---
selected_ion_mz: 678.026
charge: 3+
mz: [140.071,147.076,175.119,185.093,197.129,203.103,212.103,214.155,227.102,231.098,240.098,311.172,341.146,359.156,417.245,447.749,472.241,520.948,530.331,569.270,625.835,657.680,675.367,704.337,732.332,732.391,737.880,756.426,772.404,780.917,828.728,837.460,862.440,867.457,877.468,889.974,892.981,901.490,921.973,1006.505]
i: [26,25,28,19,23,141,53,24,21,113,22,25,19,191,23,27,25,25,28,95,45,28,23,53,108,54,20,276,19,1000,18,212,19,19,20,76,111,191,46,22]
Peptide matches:
#1 TEQLPNVQVEGPTPNRPR, 98%
Calculated mass: 2031.0498 Da; Matched intensity: 64%; Protein: Cytokine receptor common subunit beta (Csf2rb, P26955); Protein's organism: Mus musculus; Neutral mass: 2031.056 Da
Peak assignments:
- y1, 175.119
- a2, 203.103
- internal PN, 212.103
- b2, 231.098
- internal PNV, 311.172
- b3-H2O, 341.146
- b3, 359.156
- y8^2, 447.749
- b4, 472.241
- y11^2, 625.835
- y12^2, 675.367
- y13^2, 732.391
- y14-NH3^2, 772.404
- y14^2, 780.917
- y8-NH3, 877.468
- y16-NH3^2, 892.981
- y16^2, 901.490
- y9-NH3, 1006.505

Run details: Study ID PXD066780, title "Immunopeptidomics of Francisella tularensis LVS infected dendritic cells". The peptides went into the measurement without being digested by a protease. Data were collected on Q Exactive.